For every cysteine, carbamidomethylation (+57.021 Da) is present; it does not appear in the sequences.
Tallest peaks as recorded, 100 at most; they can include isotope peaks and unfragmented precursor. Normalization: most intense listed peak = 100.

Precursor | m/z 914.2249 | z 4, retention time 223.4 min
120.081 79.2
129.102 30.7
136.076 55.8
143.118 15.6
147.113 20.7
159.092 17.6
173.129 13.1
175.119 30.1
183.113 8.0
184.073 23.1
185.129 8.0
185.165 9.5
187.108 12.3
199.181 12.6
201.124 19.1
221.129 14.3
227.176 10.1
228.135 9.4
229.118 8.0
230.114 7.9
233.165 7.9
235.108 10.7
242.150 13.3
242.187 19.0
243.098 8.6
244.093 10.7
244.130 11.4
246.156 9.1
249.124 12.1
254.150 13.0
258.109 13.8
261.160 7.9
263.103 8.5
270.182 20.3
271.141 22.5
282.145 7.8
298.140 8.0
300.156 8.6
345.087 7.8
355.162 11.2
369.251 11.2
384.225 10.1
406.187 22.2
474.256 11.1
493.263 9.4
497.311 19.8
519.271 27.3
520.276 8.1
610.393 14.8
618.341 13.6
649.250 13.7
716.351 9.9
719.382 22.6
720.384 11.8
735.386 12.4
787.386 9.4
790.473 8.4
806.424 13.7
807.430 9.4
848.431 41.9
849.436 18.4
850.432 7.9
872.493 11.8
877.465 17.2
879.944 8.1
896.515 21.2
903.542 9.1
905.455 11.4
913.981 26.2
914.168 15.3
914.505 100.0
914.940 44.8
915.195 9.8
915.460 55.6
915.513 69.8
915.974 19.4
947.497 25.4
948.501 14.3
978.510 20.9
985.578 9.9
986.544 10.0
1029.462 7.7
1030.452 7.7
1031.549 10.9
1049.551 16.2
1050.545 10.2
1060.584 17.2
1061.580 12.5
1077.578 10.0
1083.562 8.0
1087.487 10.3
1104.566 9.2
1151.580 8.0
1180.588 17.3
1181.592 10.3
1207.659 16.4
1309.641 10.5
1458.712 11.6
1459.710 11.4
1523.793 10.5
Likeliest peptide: AAQLLLDFIDMTNETVGDAISDLFLVETVLCAR (99%)
PTMs: only the fixed ones
Elemental formula: C161H261N39O53S2
Monoisotopic mass: 3652.8368 Da
Mass error: +9.2 ppm
Matched intensity: 30%
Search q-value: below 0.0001
From protein: Phosphoacetylglucosamine mutase (pgm, A0A1C9CW41)
Location: 407-439
Organism: Bombyx mori
Order not fixed by the main ion series: A1-Q3, D7-F8, D10-N13, E14-L23
Peak annotations: y1 (175.119) | y2 (246.156) | y3 (406.187) | y4 (519.271) | y5 (618.341) | y6 (719.382) | y7 (848.431) | y8 (947.497) | y8++ (474.256) | y9 (1060.584) | y10 (1207.659) | y20++ (1104.566) | b3 (271.141) | b4 (384.225) | b5 (497.311) | b6 (610.393) | b8 (872.493) | b9 (985.578) | internal-GDA (244.093) | internal-DAI (300.156) | immonium F (120.081) | y4 iso1 (520.276) | y6 iso1 (720.384) | y7 iso1 (849.436) | y7 iso2 (850.432) | y8 iso1 (948.501) | y9 iso1 (1061.580)

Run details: Biological source: Bombyx mori. Experimental condition: extract: HILIC glycopeptide enrichment, trypsin in-solution digest. Proteins were digested with trypsin. How were the spectra acquired? On Q Exactive HF, using HCD.